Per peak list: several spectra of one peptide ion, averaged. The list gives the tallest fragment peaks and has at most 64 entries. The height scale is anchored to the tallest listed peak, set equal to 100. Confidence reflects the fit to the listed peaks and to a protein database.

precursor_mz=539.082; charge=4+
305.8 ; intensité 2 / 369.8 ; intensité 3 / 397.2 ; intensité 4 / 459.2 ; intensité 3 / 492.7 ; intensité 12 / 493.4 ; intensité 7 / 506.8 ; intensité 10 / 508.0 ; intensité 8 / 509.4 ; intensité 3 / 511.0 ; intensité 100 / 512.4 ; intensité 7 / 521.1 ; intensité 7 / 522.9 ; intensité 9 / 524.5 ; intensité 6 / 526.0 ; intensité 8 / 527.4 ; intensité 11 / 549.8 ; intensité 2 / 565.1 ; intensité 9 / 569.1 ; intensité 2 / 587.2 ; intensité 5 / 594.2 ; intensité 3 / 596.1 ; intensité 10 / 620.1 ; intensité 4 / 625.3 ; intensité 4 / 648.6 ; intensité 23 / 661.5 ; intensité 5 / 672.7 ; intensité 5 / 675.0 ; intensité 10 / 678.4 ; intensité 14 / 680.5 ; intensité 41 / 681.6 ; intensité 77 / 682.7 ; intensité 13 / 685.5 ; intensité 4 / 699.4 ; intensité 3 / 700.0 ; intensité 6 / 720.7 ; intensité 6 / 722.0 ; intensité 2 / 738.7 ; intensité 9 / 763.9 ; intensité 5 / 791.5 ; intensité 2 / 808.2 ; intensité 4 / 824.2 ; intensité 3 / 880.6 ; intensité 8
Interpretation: IPALLGILATHSLDKPVPGLK
Assignment confidence: firm
Modified residues: none
Calculated monoisotopic mass: 2152.2984 Da
Backbone bonds with an ion: 8 of 20
Residues the ladder does not order: A3-G6, A9-T10, L13-K21
Peak annotations:
492.7 y14^3
527.4 y10^2
565.1 b6
594.2 b12^2
596.1 y11^2
648.6 y19^3
678.4 b7
680.5 y20^3
681.6 y13^2
738.7 y14^2
791.5 b8

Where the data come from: The sample derives from Escherichia coli. Fragmentation method: CID. Fragment m/z values are accurate only to about 0.5.